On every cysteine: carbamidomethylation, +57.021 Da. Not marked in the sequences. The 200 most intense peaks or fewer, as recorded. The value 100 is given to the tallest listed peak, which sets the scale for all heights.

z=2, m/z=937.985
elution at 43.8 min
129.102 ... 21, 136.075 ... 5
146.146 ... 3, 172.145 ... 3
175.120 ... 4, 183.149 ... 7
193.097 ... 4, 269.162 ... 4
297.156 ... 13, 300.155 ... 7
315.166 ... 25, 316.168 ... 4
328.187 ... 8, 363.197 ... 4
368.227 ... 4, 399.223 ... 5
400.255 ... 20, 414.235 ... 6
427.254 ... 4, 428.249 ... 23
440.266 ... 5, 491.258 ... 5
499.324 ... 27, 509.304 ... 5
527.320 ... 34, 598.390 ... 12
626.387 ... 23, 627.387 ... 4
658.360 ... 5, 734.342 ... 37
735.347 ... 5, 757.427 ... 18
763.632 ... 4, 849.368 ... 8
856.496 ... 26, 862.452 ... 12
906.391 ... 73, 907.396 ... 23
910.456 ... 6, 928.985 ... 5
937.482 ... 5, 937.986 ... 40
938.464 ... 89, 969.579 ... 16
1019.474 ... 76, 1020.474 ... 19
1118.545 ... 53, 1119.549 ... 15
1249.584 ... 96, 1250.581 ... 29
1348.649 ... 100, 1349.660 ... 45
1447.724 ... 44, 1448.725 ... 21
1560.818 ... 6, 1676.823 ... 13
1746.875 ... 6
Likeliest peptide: KADIVVMVLGDNEQTSR - 99%
Modified residues: none; Calculated mass: 1873.9568 Da; Intensity explained: 84%; Cleavages seen: 13 of 16; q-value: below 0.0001; From protein: beta-glucosidase (CCNA_03149, A0A0H3CBJ4); Protein positions: 547-563; Residues the ladder does not order: A2-D3, N12-E13, T15-S16
Matched peaks:
172.145 a2
175.120 y1
297.156 b3-H2O
300.155 internal ADI
315.166 b3
316.168 b3 M+1
328.187 internal DIV
363.197 y3
399.223 internal ADIV
400.255 a4
427.254 internal DIVV
428.249 b4
491.258 y4
499.324 a5
509.304 b5-H2O
527.320 b5
598.390 a6
626.387 b6
627.387 b6 M+1
734.342 y6
735.347 y6 M+1
757.427 b7
849.368 y7
856.496 b8
906.391 y8
907.396 y8 M+1
928.985 parent-H2O++
937.986 parent++
969.579 b9
1019.474 y9
1020.474 y9 M+1
1118.545 y10
1119.549 y10 M+1
1249.584 y11
1250.581 y11 M+1
1348.649 y12
1349.660 y12 M+1
1447.724 y13
1448.725 y13 M+1
1560.818 y14
1746.875 y16

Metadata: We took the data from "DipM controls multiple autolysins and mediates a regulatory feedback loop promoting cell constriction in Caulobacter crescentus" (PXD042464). Material from Caulobacter vibrioides was analysed. Experimental condition: strain: NA1000 derivative; material: cells; extract: anti-FLAG co-immunoprecipitation after formaldehyde crosslinking. Digestion enzyme: trypsin. The peptide ions were fragmented by HCD; the mass spectrometer was Q Exactive Plus.